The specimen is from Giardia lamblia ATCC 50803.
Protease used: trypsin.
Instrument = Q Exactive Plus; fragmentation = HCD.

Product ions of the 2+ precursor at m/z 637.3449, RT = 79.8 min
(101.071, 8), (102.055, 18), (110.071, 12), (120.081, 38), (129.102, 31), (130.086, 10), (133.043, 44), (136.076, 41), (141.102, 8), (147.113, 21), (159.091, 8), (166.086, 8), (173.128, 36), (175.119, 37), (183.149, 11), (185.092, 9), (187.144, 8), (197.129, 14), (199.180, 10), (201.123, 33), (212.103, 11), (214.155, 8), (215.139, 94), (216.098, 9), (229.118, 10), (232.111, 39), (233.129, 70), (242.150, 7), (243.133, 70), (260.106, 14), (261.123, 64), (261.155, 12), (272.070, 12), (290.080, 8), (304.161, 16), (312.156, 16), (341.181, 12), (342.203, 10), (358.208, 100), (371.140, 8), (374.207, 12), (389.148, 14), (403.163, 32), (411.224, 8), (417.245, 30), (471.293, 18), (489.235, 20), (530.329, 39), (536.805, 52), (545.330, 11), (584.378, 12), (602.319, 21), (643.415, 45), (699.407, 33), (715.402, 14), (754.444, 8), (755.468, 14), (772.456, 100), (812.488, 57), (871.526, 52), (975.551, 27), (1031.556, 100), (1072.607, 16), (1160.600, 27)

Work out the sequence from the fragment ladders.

Precursor: m/z 637.3449; charge: 2+; neutral mass: 1272.675 Da.

Stepping through the y ions from the C-terminus, beginning from water plus a proton (19.018):
y1 175.119: +156.101 = R
y2 304.161: +129.042 = E
y3 417.245: +113.084 = L/I
y4 530.329: +113.084 = L/I
y5 643.415: +113.086 = L/I
y6 772.456: +129.041 = E
y7 871.526: +99.070 = V
y8 1031.556: +160.030 = C(+57.02)
y9 1160.600: +129.044 = E
Gap from the last y ion to MH+: 113.08 = L/I

The b ladder begins at 1.007 (a proton) and is read from the N-terminus:
b2 243.133: +242.126 = a gap that fits E + L/I, or K + N (order open)
b3 403.163: +160.030 = C(+57.02)

The spectrum is assigned to IEC(+57.02)VELLLER, calculated mass 1272.675 Da. The steps do not tell L from I, so the letters chosen there are not shown by the ladders.

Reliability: confident, 99%
What each peak is: imm(E) 102.055; imm(C(cam)) 133.043; y1 175.119; a2 215.139; b2 243.133; y2 304.161; internal VEL 342.203; internal EC(+57.02)V-18 371.140; internal EC(+57.02)V 389.148; b3 403.163; y3 417.245; y4 530.329; y5 643.415; y6-18 754.444; y6 772.456; y7 871.526; y8 1031.556; y9 1160.600